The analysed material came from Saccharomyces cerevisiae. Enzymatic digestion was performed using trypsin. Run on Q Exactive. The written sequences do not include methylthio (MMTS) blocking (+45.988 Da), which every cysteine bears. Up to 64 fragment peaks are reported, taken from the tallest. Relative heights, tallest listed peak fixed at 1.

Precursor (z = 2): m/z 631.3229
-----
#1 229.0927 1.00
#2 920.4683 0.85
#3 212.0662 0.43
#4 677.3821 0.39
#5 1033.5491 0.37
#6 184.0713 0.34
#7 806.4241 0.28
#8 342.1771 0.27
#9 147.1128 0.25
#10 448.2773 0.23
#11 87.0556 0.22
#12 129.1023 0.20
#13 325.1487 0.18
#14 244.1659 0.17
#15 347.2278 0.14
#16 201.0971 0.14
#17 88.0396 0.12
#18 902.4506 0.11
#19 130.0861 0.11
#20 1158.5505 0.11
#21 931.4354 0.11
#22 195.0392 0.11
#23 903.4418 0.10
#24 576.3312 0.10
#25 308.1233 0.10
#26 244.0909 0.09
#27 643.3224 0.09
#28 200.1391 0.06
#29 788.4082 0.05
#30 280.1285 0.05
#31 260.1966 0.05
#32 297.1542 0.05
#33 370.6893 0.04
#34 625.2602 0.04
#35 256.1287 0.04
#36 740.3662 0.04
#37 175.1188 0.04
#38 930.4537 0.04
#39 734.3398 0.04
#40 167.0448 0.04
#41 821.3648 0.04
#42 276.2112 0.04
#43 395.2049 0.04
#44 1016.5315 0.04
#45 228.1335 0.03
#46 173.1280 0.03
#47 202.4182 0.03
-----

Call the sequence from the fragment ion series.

The precursor at m/z 631.3229 with charge 2+ has a neutral mass of 1260.631 Da.

The y series is read from the C-terminus and starts from water plus a proton (19.018):
y1 147.1128: +128.0950 = K
y2 260.1966: +113.0838 = L/I
y3 347.2278: +87.0312 = S
y4 448.2773: +101.0495 = T
y5 576.3312: +128.0539 = Q
y6 677.3821: +101.0509 = T
y7 806.4241: +129.0420 = E
y8 920.4683: +114.0442 = N
y9 1033.5491: +113.0808 = L/I
Subtracting the last y ion from MH+: 228.09 = a gap (could be M + P, or N + N, in either order)

With a proton (1.007) as the starting point, the b ladder from the N-terminus reads:
b2 229.0927: +228.0854 = a gap (could be M + P, or N + N, in either order)
b3 342.1771: +113.0844 = L/I

These steps get as far as [228.0854 Da]LNETQTSLK, leaving the gaps open. Mass does not tell L from I, so L stands for either.

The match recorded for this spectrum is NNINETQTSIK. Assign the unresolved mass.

- NN: calculated 228.086, observed 228.0854
The whole peptide comes to 1260.631 Da, against 1260.631 measured.

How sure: confident
What each peak is:
ion	m/z
a1	87.06
y1-H2O	129.10
y1-NH3	130.09
y1	147.11
int NI-CO	200.14
a2	201.10
b2-NH3	212.07
int NI	228.13
b2	229.09
int NE	244.09
y2	260.20
b3-NH3	325.15
b3	342.18
y3	347.23
y7-NH3++	395.20
y4	448.28
y5	576.33
y6	677.38
y7-H2O	788.41
y7	806.42
y8-H2O	902.45
y8-NH3	903.44
y8	920.47
y9-NH3	1016.53
y9	1033.55